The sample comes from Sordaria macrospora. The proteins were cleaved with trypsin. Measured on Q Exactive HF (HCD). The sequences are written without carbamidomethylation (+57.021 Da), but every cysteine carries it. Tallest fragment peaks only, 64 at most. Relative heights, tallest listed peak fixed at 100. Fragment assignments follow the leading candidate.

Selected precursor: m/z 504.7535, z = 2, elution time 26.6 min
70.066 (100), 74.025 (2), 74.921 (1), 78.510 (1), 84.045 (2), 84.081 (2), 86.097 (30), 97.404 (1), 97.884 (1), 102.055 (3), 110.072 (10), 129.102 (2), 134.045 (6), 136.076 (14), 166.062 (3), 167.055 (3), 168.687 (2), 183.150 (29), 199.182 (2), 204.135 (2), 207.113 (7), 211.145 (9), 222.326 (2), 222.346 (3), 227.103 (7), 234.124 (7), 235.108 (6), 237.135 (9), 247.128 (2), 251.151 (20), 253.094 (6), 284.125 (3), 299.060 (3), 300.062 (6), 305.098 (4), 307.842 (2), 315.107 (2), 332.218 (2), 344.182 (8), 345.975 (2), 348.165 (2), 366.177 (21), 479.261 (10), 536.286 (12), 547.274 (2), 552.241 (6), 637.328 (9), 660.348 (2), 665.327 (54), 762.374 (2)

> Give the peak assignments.
70.066  imm P
84.045  imm E-H2O
86.097  imm L/I
102.055  imm E
110.072  imm H
134.045  y1
183.150  internal PI-CO
211.145  internal PI
227.103  internal EP
247.128  y2
251.151  b2
253.094  internal HD
284.125  internal GEP
344.182  y3
348.165  b3-H2O
366.177  b3
479.261  b4
536.286  b5
637.328  a6
665.327  b6
762.374  b7

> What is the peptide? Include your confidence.
- LHDLGEPID | very high

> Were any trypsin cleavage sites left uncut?
The peptide contains none.